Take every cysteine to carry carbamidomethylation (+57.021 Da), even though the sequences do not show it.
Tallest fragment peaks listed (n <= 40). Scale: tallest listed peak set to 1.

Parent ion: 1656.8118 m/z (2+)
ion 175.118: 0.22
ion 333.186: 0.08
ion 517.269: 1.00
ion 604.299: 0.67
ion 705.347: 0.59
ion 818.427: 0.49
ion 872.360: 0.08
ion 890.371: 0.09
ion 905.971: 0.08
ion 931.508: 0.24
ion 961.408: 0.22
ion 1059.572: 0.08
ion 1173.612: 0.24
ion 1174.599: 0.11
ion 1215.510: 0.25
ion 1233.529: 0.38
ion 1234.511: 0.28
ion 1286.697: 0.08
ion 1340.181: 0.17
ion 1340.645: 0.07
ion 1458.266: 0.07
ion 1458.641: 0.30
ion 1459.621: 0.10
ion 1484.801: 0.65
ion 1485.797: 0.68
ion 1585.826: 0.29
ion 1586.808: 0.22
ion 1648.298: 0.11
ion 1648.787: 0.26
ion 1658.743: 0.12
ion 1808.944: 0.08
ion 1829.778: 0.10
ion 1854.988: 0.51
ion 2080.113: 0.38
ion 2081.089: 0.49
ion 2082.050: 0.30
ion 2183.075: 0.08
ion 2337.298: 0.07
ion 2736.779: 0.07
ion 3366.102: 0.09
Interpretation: FGAMGGGGPSAAGGGTPQPTATPTLNQLLTSPSSAR
P(correct): 90%
Modifications: none; Chemical formula: C140H226N42O49S; Theoretical neutral mass: 3311.6205 Da; Mass error: -3.4 ppm; Bonds covered: 16 of 35; Organism: Homo sapiens; Observed mass: 3311.609 Da; Order not fixed by the main ion series: F1-A11, G13-T16, P17-Q18, P19-A21, P23-T24, P32-S33, S34-A35
Explained peaks: 175.118: y1, 333.186: y3, 517.269: y5, 604.299: y6, 705.347: y7, 818.427: y8, 872.360: b11-H2O, 890.371: b11, 931.508: y9, 961.408: b12, 1059.572: y10, 1173.612: y11, 1215.510: b16-H2O, 1233.529: b16, 1286.697: y12, 1458.641: b18, 1484.801: y14, 1485.797: y14 iso1, 1585.826: y15, 1648.298: precursor-NH3^2+, 1648.787: precursor-NH3^2+ iso1, 1854.988: y18, 2080.113: y20

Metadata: The sample was sourced from Homo sapiens. The sample: extract: whole proteome; method: triplex SILAC (light/medium/heavy), basic reversed-phase fractionation, Q Exactive; silac mix: light lenalidomide 1 uM, medium lenalidomide 10 uM, heavy DMSO; fraction: 23. Protease used: trypsin. Method used for fragmentation: HCD.